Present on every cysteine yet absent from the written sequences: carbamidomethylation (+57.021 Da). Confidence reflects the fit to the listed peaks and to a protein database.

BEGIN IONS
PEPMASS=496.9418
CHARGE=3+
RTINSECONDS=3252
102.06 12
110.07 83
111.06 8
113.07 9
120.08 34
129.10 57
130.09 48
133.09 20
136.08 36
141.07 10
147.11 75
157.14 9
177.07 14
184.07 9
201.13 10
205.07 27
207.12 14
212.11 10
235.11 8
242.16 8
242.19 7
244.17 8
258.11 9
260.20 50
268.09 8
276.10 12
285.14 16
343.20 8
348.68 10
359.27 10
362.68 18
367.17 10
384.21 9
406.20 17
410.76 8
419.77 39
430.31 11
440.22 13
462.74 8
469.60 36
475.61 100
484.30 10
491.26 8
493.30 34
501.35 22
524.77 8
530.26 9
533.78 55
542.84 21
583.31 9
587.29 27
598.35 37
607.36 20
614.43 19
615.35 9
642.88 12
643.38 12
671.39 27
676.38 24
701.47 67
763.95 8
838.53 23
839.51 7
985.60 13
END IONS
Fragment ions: 147.11 = y1 +K, 260.20 = y2 +L, 359.27 = y3 +V, 430.31 = y4 +A, 501.35 = y5 +A, 614.43 = y6 +L, 701.47 = y7 +S, 838.53 = y8 +H, 419.77 = y8++, 985.60 = y9 +F, 493.30 = y9++, 542.84 = y10++ +V, 607.36 = y11++ +E, 642.88 = y12++ +A, 671.39 = y13++ +G, 205.07 = b2 +M(ox)G, 276.10 = b3 +A, 530.26 = b10++, 129.10 = y1-H2O, 130.09 = y1-NH3, 242.19 = y2-H2O, 410.76 = y8-H2O++, 484.30 = y9-H2O++, 598.35 = y11-H2O++, 141.07 = b2-CH4SO, 212.11 = b3-CH4SO, 440.22 = b5-CH4SO, 587.29 = b6-CH4SO, 177.07 = a2, 475.61 = p-CH4SO+++, 491.26 = p-NH3+++, 201.13 = int SL, 242.16 = int AAV, 258.11 = int GAE, 285.14 = int FH, 343.20 = int SLAA, 384.21 = int VFH, 102.06 = Imm-E, 110.07 = Imm-H, 120.08 = Imm-F, 643.38 = y12++ M+1
Peptide candidates:
- M(ox)GAEVFHSLAAVLK: 99%
Mods: oxidation on M1
Theoretical neutral mass: 1487.7806 Da
Explained intensity: 75%
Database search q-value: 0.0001
Protein: Enolase (eno, A0A2R7ZY60)
Position in protein: 181-194
Neutral mass: 1487.804 Da
Order not shown by the fragments: none

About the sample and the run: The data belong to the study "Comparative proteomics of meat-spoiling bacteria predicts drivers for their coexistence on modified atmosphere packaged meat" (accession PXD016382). The sample: material: bacterial cells; medium: meat simulation medium; time: exponential growth phase. Digest: trypsin. Setup: Q Exactive HF-X, HCD.